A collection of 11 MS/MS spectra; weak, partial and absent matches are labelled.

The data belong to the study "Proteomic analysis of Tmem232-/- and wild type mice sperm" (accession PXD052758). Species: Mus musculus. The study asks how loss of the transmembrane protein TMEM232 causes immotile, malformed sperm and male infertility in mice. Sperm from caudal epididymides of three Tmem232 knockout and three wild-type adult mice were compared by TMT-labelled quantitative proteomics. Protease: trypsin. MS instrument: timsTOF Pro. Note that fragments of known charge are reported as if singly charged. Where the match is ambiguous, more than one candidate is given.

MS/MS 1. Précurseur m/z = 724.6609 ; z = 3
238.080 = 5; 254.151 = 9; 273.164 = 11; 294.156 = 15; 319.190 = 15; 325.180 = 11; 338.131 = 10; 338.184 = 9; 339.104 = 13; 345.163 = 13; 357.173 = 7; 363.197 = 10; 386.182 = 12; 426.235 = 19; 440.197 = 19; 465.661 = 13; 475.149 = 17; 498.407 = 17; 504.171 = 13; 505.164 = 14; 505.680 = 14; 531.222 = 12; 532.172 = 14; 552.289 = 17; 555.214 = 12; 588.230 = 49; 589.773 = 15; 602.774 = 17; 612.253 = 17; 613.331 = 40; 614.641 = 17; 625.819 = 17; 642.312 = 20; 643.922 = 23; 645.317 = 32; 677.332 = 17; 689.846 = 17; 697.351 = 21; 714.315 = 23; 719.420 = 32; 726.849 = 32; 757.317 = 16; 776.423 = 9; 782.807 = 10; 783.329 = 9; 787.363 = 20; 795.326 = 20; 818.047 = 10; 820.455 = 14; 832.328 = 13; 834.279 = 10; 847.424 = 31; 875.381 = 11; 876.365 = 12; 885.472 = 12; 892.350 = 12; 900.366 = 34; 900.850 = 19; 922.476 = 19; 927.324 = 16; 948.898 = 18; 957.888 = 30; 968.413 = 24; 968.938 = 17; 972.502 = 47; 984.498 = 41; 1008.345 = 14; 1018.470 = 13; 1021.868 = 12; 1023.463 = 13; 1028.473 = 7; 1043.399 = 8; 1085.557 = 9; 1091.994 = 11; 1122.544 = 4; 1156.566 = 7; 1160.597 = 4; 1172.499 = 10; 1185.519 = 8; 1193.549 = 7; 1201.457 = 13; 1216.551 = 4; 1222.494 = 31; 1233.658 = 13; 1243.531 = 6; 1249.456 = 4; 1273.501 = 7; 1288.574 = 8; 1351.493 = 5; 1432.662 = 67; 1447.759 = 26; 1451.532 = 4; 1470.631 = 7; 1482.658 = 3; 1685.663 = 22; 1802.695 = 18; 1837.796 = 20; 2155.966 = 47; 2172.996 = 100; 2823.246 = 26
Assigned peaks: 757.317 b7 | 847.424 y7 | 875.381 y15++ | 900.366 b16++ | 968.413 y17++ | 984.498 y8 | 1085.557 y9 | 1685.663 b15
Matches:
1. HVVSC(cam)SSQDSTHC(cam)AENLLK	0.90
Mods: carbamidomethylation on C5 and carbamidomethylation on C13 | Share of listed intensity explained: 11% | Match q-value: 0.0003 | Protein: DNA repair protein XRCC1 (Xrcc1, Q60596) | Observed mass: 2170.961 Da | Stretches of unproven order: H1-V2, V3-S4, C5-S7, Q8-S10, C13-E15, L17-K19

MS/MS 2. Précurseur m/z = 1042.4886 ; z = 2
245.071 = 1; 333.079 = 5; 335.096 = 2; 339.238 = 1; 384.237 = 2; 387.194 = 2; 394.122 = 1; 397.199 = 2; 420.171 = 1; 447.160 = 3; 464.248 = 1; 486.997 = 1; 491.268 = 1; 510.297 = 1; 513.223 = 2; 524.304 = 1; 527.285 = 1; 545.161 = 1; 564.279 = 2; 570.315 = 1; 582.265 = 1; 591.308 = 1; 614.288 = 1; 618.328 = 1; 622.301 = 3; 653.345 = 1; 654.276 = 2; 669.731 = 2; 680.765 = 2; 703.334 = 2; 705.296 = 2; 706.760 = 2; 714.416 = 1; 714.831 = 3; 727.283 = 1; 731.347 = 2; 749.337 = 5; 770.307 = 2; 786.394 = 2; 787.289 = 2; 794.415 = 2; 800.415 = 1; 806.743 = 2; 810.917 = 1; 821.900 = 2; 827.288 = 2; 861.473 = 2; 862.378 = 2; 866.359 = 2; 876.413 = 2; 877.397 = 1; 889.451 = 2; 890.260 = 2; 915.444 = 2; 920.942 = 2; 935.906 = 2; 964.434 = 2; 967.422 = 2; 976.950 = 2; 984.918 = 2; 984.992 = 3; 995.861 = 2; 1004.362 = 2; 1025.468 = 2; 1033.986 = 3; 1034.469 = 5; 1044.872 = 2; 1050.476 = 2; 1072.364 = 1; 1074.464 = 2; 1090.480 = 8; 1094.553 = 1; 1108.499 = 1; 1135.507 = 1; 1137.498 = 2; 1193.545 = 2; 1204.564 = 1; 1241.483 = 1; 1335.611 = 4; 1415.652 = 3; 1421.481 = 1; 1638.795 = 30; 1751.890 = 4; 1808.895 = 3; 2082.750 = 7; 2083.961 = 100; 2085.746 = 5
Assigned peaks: 333.079 b3 | 714.831 y13++ | 749.337 y7 | 862.378 b8-H2O | 984.992 y18++ | 1033.986 prec-NH3++ | 1074.464 y10-NH3 | 1204.564 y11 | 1335.611 b12 | 1638.795 y15 | 1751.890 y16 | 1808.895 y17 | 2083.961 prec
Matches:
1. DC(cam)GIPLSHLQVDGGMTNNR	0.90
Mods: carbamidomethylation on C2 | Share of listed intensity explained: 53% | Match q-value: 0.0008 | Protein: Glycerol kinase 2 (Gk2, Q9WU65) | Observed mass: 2082.963 Da | Stretches of unproven order: P5-L6, S7-H8, L9-D12, G13-R19

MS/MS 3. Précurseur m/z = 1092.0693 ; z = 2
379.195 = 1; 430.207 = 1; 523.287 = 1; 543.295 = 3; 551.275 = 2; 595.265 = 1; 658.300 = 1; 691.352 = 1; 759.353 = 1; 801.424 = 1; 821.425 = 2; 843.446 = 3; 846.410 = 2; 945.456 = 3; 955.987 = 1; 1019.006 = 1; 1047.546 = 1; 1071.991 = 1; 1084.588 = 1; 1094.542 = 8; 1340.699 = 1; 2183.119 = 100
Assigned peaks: 430.207 b4 | 543.295 b5 | 551.275 y4 | 801.424 y6 | 843.446 b8 | 1019.006 b19++ | 1047.546 y19-H2O++ | 1340.699 y12 | 2183.119 prec
Matches:
1. AVC(cam)VLKGDGPVQGTIHFEQK	0.90
Mods: carbamidomethylation on C3 | Share of listed intensity explained: 82% | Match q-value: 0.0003 | Protein: Superoxide dismutase [Cu-Zn] (Sod1, P08228) | Observed mass: 2182.124 Da | Stretches of unproven order: A1-V4, K6-D8, G9-T14, I15-H16, F17-Q19

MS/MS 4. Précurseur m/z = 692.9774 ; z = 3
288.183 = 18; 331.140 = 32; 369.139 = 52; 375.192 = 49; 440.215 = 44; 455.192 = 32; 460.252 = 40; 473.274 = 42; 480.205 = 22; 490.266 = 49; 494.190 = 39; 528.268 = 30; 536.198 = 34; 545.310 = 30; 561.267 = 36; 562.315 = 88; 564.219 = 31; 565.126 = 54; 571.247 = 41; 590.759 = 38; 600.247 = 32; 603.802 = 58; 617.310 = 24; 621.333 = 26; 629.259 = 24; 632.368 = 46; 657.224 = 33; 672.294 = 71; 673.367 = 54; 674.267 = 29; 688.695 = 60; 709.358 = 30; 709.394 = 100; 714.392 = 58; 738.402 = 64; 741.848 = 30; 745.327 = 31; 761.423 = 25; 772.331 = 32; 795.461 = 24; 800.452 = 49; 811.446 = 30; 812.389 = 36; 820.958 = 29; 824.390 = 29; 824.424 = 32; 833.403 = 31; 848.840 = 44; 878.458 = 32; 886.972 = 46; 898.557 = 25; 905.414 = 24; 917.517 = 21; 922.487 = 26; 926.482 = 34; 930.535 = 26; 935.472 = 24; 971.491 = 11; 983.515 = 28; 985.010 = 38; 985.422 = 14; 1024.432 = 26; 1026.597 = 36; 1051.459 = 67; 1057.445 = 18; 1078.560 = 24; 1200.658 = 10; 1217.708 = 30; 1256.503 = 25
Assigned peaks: 562.315 y6 | 571.247 b6-H2O | 709.394 y7 | 824.424 y8 | 1051.459 b10
Matches:
1. LGMTDAFEEGMADFSGIASK	0.60
Observed mass: 2075.910 Da

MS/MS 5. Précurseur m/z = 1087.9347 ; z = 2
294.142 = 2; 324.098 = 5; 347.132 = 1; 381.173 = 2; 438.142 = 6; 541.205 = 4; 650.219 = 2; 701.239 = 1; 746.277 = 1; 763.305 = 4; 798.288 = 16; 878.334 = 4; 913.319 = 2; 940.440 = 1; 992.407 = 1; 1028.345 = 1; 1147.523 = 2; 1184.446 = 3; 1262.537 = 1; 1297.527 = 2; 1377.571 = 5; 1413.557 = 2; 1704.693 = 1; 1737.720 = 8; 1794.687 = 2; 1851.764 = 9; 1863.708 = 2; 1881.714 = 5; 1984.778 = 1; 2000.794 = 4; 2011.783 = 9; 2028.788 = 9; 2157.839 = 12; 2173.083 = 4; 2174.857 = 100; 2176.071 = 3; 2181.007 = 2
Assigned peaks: 294.142 y2 | 324.098 b2 | 381.173 y3 | 438.142 b3 | 541.205 y4 | 650.219 b5 | 701.239 y5 | 746.277 b6-NH3 | 763.305 b6 | 798.288 y6 | 878.334 b7 | 913.319 y7 | 1028.345 y8 | 1147.523 b9 | 1184.446 y9 | 1262.537 b10 | 1297.527 y10 | 1377.571 b11 | 1737.720 y14 | 1794.687 b14 | 1851.764 y15 | 1863.708 b15-H2O | 1881.714 b15 | 2000.794 a16 | 2011.783 y16 | 2028.788 b16 | 2174.857 prec
Matches:
1. YC(cam)NPDLDLRDDPC(cam)C(cam)SFQ	0.99
Mods: carbamidomethylation on C2, carbamidomethylation on C13 and carbamidomethylation on C14 | Share of listed intensity explained: 88% | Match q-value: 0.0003 | Protein: Epididymal protein 13 (Eddm13, E9Q7F5) | Observed mass: 2173.855 Da | Stretches of unproven order: P4-D5

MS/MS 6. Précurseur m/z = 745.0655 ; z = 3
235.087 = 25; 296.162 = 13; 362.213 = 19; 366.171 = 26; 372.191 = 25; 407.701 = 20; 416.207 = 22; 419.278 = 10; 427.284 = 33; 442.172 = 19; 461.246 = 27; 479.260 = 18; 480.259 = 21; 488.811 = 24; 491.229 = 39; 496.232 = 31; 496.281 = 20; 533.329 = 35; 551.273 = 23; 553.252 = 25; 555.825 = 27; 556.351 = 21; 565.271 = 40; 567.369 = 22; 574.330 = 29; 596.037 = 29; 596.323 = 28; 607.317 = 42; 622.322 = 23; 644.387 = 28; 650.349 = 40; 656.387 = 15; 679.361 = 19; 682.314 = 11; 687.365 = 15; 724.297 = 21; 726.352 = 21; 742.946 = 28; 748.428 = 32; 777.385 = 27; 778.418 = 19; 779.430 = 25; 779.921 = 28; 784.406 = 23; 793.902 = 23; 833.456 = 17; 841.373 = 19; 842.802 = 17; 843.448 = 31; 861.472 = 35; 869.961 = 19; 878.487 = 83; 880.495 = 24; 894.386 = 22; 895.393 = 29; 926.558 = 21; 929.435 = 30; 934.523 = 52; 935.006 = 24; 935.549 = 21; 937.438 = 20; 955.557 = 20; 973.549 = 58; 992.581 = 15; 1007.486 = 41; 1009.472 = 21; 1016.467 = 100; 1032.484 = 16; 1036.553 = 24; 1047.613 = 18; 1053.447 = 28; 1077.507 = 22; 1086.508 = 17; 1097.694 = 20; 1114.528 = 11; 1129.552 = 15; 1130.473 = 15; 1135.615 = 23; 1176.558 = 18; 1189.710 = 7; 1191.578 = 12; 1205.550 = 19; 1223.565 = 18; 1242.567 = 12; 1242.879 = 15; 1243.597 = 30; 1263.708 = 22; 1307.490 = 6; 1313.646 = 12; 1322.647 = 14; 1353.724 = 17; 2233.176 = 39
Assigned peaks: 235.087 b2-H2O | 366.171 b3 | 407.701 y6++ | 461.246 b4-H2O | 479.260 b4 | 480.259 int HQTL | 496.281 b9++ | 565.271 y9++ | 607.317 b5 | 778.418 y13++ | 878.487 b8 | 929.435 y7 | 934.523 y16++ | 973.549 b9-H2O | 1016.467 y8 | 1129.552 y9 | 2233.176 prec
Matches:
1. HDIIQALSLLLSDHQTLC(cam)R	0.99
Mods: carbamidomethylation on C18 | Share of listed intensity explained: 28% | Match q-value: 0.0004 | Protein: Radial spoke head 14 homolog (Rsph14, Q9D3W1) | Observed mass: 2232.175 Da | Stretches of unproven order: H1-I3, L7-S8, H14-R19

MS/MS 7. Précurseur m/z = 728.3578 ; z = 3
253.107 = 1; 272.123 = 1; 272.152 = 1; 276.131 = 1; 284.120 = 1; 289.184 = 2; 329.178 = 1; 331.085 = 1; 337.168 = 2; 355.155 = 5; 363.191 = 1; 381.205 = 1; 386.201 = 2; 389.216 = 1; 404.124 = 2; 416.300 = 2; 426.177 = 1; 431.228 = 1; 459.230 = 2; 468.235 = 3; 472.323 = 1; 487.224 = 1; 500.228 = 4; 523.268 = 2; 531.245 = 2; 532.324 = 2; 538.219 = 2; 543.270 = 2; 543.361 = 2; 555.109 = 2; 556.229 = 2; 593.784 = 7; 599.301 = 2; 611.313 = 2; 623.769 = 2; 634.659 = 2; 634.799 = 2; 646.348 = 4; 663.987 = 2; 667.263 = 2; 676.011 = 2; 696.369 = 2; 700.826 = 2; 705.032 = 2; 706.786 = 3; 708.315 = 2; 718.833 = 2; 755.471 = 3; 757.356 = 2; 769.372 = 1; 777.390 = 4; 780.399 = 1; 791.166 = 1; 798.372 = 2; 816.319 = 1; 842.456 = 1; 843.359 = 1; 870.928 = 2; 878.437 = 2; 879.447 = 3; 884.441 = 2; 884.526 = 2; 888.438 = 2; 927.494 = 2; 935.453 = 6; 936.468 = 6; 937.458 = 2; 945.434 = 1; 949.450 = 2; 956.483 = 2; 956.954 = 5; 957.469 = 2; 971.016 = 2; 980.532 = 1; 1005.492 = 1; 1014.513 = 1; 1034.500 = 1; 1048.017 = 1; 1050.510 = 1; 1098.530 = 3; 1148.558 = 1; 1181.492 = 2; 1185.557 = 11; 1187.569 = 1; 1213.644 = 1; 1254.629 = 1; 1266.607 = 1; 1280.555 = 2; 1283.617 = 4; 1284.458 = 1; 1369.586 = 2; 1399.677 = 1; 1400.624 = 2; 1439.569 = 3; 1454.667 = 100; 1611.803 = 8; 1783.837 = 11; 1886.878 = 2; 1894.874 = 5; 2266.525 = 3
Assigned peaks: 416.300 y3 | 459.230 y8-H2O++ | 468.235 y8++ | 646.348 y5 | 777.390 y6 | 878.437 y7 | 879.447 y7 iso1 | 935.453 y8 | 1098.530 y9 | 1185.557 y10 | 1266.607 y11-H2O | 1399.677 y12 | 1611.803 y14 | 1783.837 y16 | 1894.874 y17-NH3
Matches:
1. GTLQGDVIDVSYGTMDDLKR	0.99
Mods: none | Share of listed intensity explained: 20% | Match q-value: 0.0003 | Protein: N-acetylated alpha-linked acidic dipeptidase-like 2 (Naaladl2, A0A0N4SUJ3) | Observed mass: 2182.052 Da | Stretches of unproven order: G1-Q4, G5-D6, V7-I8, D9-V10, L18-R20

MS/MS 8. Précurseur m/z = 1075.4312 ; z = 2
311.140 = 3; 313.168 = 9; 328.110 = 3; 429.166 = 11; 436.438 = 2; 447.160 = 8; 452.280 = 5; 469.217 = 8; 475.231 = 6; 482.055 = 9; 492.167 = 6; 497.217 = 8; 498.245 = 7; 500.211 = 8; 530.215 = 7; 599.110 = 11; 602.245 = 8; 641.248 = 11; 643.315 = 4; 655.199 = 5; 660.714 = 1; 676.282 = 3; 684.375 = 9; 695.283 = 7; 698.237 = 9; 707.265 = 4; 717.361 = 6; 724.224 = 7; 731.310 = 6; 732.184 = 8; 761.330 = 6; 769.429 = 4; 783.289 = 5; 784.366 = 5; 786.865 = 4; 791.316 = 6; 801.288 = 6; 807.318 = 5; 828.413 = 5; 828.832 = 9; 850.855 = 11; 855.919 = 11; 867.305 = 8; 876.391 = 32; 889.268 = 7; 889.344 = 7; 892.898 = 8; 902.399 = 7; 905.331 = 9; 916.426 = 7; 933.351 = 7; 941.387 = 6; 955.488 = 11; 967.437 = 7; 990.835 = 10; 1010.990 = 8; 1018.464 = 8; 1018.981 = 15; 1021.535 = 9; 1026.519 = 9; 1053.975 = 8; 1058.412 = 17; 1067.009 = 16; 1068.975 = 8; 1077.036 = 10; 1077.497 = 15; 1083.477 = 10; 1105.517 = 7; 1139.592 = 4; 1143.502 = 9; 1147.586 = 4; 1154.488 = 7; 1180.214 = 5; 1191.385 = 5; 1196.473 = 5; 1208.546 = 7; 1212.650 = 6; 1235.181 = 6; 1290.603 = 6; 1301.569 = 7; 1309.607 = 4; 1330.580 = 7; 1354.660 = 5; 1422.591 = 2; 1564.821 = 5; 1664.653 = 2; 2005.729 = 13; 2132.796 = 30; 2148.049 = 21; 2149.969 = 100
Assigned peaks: 641.248 b6 | 801.288 b7 | 876.391 y7
Matches:
1. PNQGEDC(cam)YFYFYSTC(cam)AK	0.60
Observed mass: 2148.848 Da

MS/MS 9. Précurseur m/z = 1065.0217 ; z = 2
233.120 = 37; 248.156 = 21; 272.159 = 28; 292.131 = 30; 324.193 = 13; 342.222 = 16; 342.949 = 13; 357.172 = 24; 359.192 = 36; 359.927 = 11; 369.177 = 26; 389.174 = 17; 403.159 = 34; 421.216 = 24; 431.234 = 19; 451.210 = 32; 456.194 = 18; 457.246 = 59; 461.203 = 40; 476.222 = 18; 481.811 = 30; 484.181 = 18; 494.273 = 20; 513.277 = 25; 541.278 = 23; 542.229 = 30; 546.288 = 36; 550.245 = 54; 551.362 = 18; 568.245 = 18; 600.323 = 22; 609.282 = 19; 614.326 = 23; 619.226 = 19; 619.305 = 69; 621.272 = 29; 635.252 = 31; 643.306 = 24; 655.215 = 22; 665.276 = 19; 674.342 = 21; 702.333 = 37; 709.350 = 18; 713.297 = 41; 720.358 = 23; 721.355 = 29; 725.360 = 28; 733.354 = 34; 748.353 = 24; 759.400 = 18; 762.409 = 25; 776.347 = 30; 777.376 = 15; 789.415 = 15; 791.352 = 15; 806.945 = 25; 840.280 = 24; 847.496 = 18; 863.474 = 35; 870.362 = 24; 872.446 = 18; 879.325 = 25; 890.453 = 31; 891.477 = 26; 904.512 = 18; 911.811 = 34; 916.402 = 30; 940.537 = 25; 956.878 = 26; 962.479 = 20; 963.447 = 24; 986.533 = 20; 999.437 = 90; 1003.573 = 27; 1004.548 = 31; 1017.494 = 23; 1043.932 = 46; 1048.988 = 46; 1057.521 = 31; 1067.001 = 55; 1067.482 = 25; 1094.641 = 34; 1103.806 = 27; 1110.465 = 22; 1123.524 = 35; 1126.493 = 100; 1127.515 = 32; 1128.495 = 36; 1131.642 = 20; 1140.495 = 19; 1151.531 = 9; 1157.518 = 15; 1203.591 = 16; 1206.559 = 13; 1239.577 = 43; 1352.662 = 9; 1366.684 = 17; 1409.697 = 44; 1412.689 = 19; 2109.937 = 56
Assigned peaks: 248.156 y2 | 324.193 b3-NH3 | 359.192 y3-H2O | 619.305 b5 | 702.333 b6-H2O | 720.358 b6 | 748.353 y6 | 777.376 b7 | 872.446 b8-H2O | 890.453 b8 | 986.533 b9-NH3 | 1126.493 y9 | 1239.577 y10 | 1352.662 y11 | 1409.697 y12
Matches:
1. LQVDYTGLIQSYEQNETK	0.90
Mods: none | Share of listed intensity explained: 18% | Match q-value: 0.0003 | Protein: Thyroid hormone receptor interactor 11 (Trip11, B2RY51) | Observed mass: 2128.029 Da | Stretches of unproven order: L1-Y5, Q10-Y12, E13-E16, T17-K18

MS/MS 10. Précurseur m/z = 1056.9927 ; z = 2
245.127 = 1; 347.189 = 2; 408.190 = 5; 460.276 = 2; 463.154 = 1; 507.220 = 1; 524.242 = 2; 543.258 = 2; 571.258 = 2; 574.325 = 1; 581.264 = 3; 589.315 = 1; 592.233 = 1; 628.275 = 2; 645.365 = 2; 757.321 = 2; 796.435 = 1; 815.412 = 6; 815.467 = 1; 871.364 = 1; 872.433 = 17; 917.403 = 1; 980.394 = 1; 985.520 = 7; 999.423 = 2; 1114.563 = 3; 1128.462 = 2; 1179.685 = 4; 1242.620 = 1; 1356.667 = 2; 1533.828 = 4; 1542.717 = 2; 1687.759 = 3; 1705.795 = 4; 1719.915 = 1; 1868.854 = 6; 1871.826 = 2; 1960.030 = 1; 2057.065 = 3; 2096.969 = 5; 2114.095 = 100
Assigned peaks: 347.189 y3 | 408.190 b3 | 460.276 y4 | 571.258 b4 | 589.315 y5 | 628.275 b5 | 757.321 b6 | 815.412 y7 | 871.364 b7 | 872.433 y8 | 985.520 y9 | 999.423 b8 | 1114.563 y10 | 1128.462 b9 | 1242.620 y11 | 1356.667 y12 | 1542.717 y14 | 1705.795 y15 | 1868.854 y16
Matches:
1. MLYYGENQELGPEEIAEK	0.99
Mods: none | Share of listed intensity explained: 32% | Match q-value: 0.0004 | Protein: Laminin subunit alpha-4 (Lama4, P97927) | Observed mass: 2111.971 Da | Stretches of unproven order: M1-L2, P12-E13, A16-K18

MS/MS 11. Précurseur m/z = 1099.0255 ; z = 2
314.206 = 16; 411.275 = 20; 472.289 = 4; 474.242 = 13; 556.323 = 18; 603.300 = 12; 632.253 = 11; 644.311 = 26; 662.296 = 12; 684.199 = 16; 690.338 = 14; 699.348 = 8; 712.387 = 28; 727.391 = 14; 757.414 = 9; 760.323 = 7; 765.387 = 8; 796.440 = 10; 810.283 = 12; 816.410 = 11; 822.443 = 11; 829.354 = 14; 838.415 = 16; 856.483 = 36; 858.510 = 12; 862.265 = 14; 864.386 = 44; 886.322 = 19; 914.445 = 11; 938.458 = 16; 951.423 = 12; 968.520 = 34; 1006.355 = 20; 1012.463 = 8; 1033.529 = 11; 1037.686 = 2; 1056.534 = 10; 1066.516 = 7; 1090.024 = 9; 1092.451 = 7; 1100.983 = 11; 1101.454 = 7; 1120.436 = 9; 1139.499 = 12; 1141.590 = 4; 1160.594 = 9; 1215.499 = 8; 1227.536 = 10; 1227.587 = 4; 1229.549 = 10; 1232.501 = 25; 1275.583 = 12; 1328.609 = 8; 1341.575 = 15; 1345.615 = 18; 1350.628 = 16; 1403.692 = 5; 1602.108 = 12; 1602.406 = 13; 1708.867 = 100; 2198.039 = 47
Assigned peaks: 314.206 b3 | 556.323 b5 | 662.296 y12-H2O++ | 690.338 y5 | 757.414 b7 | 856.483 b8 | 864.386 y7 | 951.423 y8 | 1090.024 prec-H2O++ | 1139.499 y10 | 1141.590 b11-H2O | 1341.575 y12
Matches:
1. VLTLESNVDSTSSSSC(cam)QINR	0.90
Mods: carbamidomethylation on C16 | Share of listed intensity explained: 21% | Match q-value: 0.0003 | Protein: Striatin (Strn, O55106) | Observed mass: 2196.036 Da | Stretches of unproven order: V1-T3, L4-E5, S6-N7, D9-S10, T11-S12, C16-R20